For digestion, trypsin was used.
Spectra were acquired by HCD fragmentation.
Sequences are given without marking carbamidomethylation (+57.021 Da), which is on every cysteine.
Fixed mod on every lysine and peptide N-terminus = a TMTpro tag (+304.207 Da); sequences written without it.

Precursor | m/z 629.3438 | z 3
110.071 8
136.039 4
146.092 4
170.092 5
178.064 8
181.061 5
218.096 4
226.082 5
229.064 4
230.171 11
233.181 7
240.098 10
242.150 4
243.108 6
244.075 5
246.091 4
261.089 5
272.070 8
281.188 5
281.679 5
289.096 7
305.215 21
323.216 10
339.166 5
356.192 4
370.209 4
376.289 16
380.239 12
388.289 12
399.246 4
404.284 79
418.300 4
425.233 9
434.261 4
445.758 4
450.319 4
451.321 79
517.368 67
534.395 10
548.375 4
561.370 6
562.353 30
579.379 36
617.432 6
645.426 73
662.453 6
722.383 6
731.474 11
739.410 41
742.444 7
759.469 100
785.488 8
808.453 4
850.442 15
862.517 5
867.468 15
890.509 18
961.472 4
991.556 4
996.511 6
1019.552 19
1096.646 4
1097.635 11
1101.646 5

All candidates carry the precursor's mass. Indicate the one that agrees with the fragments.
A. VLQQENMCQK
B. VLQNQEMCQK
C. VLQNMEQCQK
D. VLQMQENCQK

Candidate C. For the b and y ions, the match counts are 7 for A, 8 for B, 12 for C and 7 for D.

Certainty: near certain
Labelled peaks:
- int(NM-CO), 218.10
- int(LQ), 242.15
- int(QN), 243.11
- int(NM), 246.09
- int(ME), 261.09
- y2-NH3++, 281.68
- int(QC), 289.10
- cleaved tag, 305.22
- int(LQN), 356.19
- y3++, 370.21
- a1, 376.29
- b1, 404.28
- y1, 451.32
- b2, 517.37
- y2-H2O, 561.37
- y2-NH3, 562.35
- y2, 579.38
- a3, 617.43
- b3, 645.43
- y3-NH3, 722.38
- a4, 731.47
- y3, 739.41
- b4-NH3, 742.44
- b4, 759.47
- y4-NH3, 850.44
- a5, 862.52
- y4, 867.47
- b5, 890.51
- a6, 991.56
- y5, 996.51
- b6, 1019.55